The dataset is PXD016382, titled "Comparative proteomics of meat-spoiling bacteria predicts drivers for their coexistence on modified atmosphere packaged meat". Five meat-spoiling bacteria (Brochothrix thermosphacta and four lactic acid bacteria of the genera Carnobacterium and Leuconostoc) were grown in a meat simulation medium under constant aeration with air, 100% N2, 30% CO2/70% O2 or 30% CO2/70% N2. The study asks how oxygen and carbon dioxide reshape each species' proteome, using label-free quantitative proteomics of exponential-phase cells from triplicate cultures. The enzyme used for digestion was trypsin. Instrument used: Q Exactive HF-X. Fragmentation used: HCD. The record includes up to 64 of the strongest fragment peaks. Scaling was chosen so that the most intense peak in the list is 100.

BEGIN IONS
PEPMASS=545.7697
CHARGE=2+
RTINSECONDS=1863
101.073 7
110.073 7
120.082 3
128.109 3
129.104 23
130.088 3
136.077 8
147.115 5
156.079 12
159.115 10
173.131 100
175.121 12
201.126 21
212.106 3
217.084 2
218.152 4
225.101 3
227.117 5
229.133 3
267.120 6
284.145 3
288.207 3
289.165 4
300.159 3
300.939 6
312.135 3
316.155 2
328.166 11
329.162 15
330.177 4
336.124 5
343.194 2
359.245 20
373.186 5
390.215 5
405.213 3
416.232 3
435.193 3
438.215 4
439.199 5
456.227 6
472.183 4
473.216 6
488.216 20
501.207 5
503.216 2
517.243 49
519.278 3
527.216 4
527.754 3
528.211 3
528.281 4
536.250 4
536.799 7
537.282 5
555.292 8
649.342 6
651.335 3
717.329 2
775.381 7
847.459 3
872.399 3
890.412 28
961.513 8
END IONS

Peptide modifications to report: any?
No reportable modification.

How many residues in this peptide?
10 residues long.

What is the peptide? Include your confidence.
TVDGYVQTAH
P(correct): 0.99

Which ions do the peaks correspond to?
y_1 +H	156.079
y_2 +A	227.117
y_3 +T	328.166
y_4 +Q	456.227
y_5 +V	555.292
y_7 +GY	775.381
y_8 +D	890.412
b_2 +TV	201.126
b_3 +D	316.155
b_5 +GY	536.250
y_4-H2O	438.215
y_4-NH3	439.199
y_5-H2O	537.282
y_8-H2O	872.399
a_2	173.131
int. DGY	336.124
int. VDGY	435.193
Q immonium	101.073
H immonium	110.073
Y immonium	136.077

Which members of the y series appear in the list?
y1, y2, y3, y4, y5, y7 and y8.

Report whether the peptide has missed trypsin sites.
It has none.

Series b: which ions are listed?
b2, b3 and b5.